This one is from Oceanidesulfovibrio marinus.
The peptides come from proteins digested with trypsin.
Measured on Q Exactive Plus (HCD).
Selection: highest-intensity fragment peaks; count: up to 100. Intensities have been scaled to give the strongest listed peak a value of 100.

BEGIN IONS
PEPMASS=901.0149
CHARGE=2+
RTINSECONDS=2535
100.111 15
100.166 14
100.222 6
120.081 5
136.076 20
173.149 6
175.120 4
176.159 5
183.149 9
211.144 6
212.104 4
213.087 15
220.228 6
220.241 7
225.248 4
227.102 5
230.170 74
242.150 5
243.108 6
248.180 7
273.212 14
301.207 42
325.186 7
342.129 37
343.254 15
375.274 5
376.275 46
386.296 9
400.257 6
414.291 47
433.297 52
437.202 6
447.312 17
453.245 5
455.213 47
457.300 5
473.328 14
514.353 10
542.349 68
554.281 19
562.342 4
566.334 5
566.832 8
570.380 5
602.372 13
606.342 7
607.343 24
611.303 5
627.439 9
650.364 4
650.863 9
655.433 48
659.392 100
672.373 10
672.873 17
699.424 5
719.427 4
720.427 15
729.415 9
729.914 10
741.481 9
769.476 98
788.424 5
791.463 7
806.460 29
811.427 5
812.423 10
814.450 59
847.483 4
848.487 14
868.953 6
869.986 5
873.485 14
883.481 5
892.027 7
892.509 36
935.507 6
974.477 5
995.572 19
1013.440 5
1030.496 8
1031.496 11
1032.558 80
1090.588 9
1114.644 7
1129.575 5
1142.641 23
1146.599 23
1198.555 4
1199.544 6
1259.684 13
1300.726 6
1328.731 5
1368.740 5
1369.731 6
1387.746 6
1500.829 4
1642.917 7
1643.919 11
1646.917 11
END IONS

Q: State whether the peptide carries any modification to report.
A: Yes, modified as follows: a TMT 6/10/11-plex tag on the N-terminus and a TMT 6/10/11-plex tag on K12.

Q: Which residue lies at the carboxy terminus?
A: It is lysine (K).

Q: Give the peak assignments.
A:
y1 +K[TMT6plex]: 376.275
y2 +G: 433.297
y3 +E: 562.342
y4 +P: 659.392
y5 +F: 806.460
y6 +E: 935.507
y7 +P: 1032.558
y8 +N: 1146.599
y9 +L: 1259.684
y10 +Q: 1387.746
y11 +L: 1500.829
b1 +[TMT6plex]-A: 301.207
b2 +L: 414.291
b3 +Q: 542.349
b4 +L: 655.433
b5 +N: 769.476
b7 +PE: 995.572
b8 +F: 1142.641
b10 +PE: 1368.740
y8-NH3: 1129.575
y10-H2O: 1369.731
a1: 273.212
a2: 386.296
a3: 514.353
a4: 627.439
a5: 741.481
a8: 1114.644
p-NH3^2+: 892.509
internal NP: 212.104
internal PE: 227.102
internal LQ: 242.150
internal LNP: 325.186
internal QLNP: 453.245
imm. F: 120.081
whole tag: 230.170

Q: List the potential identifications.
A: [TMT6plex]-ALQLNPEFPEGK[TMT6plex] (confident, 99%)

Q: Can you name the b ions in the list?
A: b1, b2, b3, b4, b5, b7, b8 and b10.

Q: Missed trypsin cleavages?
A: No missed cleavages.

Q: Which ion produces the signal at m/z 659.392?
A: m/z 659.392 represents y4, namely the last 4 residues (PEGK), charge 1+.

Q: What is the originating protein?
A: Tfp pilus assembly protein PilF (DQK91_00695, A0A6P1ZPP2), residues 228 to 239.